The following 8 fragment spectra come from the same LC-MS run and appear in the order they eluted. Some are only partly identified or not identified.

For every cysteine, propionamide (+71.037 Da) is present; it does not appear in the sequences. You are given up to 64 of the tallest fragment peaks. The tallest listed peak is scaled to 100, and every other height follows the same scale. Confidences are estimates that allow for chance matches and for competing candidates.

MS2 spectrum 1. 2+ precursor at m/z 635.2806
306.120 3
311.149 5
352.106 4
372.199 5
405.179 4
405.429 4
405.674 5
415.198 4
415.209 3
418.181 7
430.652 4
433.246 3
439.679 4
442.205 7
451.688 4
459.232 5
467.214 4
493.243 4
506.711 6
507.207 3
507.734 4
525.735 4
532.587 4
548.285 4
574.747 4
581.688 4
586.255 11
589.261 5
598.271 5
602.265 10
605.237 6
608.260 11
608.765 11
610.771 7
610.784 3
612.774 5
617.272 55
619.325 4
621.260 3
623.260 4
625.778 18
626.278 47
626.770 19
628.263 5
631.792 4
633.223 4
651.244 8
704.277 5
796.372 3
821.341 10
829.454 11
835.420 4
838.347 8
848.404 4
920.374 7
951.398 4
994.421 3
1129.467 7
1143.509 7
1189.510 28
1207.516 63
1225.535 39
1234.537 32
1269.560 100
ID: no peptide assigned

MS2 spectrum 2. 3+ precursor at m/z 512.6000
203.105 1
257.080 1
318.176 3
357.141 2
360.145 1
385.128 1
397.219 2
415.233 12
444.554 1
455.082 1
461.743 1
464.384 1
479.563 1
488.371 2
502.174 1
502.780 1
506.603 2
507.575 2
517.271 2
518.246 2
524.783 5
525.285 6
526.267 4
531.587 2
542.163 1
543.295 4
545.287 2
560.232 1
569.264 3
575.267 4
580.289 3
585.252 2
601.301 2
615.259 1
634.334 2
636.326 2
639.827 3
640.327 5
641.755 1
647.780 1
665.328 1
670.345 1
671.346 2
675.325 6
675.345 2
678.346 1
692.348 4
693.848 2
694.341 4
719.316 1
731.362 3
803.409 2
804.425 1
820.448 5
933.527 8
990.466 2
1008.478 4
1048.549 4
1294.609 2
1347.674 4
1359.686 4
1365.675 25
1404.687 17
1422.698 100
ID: no reliable match

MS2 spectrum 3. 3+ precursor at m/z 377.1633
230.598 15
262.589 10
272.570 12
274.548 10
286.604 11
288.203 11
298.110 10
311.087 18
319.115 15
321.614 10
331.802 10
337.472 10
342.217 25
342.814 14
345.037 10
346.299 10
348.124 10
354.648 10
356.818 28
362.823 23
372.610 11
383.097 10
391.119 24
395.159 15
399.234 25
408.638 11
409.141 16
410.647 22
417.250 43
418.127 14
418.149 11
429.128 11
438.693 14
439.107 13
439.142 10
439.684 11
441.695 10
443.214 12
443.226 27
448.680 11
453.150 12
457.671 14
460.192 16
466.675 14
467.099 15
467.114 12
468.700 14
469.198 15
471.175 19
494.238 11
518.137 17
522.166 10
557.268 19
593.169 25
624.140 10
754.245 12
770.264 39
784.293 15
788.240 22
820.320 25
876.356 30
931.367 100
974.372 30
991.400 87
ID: unassigned

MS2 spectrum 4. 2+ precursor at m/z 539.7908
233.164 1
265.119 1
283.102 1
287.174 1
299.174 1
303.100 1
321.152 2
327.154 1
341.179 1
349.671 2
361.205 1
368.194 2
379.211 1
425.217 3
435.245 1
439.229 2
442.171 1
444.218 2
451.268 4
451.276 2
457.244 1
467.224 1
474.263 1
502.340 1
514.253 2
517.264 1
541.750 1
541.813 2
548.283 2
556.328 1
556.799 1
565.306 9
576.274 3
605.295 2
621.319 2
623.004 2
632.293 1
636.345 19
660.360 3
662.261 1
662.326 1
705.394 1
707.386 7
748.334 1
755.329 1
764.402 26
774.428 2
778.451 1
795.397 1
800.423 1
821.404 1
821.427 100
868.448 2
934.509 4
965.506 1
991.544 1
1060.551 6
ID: no confident match

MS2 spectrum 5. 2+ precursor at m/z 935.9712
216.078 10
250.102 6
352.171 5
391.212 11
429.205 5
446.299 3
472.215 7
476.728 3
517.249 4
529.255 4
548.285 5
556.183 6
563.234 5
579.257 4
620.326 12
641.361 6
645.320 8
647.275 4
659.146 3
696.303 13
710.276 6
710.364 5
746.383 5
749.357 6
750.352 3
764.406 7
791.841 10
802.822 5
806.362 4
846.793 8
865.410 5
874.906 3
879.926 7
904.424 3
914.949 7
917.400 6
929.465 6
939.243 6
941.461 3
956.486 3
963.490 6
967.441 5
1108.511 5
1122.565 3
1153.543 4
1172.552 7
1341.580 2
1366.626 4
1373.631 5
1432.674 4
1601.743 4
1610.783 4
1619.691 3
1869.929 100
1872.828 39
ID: none found

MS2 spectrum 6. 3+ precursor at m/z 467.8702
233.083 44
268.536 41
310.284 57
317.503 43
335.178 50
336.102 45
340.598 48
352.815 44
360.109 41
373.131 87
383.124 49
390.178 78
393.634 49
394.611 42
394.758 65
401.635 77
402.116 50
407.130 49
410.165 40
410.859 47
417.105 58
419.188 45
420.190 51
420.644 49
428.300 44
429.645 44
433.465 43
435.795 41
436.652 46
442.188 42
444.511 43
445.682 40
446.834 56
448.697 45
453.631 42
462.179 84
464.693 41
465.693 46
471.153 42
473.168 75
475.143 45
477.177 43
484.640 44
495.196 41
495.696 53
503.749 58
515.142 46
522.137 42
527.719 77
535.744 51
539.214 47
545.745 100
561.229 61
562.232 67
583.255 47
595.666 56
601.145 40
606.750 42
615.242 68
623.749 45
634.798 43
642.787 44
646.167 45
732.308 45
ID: no peptide assigned

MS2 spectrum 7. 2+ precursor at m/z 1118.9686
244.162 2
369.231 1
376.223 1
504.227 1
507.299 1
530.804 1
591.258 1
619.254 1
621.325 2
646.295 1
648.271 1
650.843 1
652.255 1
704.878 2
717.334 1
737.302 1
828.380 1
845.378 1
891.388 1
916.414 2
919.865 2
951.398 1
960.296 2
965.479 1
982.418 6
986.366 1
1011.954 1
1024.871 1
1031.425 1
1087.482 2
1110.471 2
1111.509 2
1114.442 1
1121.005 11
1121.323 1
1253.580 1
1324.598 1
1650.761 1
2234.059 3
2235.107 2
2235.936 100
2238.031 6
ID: unknown

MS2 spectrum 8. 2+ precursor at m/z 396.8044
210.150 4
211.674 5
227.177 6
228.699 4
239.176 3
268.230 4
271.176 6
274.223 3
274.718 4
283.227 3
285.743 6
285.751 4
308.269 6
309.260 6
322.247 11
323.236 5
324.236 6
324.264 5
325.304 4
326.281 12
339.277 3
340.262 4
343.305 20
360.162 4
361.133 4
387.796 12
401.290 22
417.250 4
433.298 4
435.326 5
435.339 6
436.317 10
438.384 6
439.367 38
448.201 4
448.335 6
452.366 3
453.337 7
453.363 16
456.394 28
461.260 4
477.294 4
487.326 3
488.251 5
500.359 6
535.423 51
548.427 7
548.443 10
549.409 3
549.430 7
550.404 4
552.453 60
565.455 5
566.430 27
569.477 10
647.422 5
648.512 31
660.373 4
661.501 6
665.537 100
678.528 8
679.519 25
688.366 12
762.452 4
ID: no reliable match

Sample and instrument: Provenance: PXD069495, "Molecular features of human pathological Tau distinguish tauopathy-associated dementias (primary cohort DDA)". The sample is from Homo sapiens. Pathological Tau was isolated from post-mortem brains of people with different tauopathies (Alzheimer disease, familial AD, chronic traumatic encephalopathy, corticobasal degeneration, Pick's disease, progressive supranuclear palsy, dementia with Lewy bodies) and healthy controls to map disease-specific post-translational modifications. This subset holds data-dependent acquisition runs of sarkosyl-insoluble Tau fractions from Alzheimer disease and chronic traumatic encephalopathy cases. Conditions of this sample: material: cerebral cortex; clinical group: Alzheimer disease; extract: sarkosyl-insoluble fraction. Proteins were proteolysed with trypsin. The instrument was timsTOF Pro.